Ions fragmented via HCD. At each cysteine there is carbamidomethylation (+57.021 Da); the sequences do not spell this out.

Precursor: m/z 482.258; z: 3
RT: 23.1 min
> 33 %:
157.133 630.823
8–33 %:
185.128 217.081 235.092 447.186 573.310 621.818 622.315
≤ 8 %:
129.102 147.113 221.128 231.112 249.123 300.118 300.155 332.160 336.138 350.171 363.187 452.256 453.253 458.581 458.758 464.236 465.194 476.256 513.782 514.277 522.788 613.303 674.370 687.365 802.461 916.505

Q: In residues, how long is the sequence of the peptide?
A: It has 13 residues.

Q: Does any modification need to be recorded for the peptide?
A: The answer is no.

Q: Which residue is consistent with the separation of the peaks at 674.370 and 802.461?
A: It works out to 128.091, which fits lysine (K) (residue mass 128.095).

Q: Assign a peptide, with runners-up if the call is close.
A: AIDTQNKPITSEK 0.99

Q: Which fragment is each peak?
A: y1-H2O 129.102; y1 147.113; a2 157.133; b2 185.128; internal-DT 217.081; b3 300.155; y3 363.187; y12^3 458.581; y8^2 458.758; y4 464.236; precursor-H2O^3 476.256; y9-H2O^2 513.782; y9-NH3^2 514.277; y9^2 522.788; y10^2 573.310; y11-H2O^2 621.818; y11-NH3^2 622.315; y11^2 630.823; y6 674.370; y12^2 687.365; y7 802.461; y8 916.505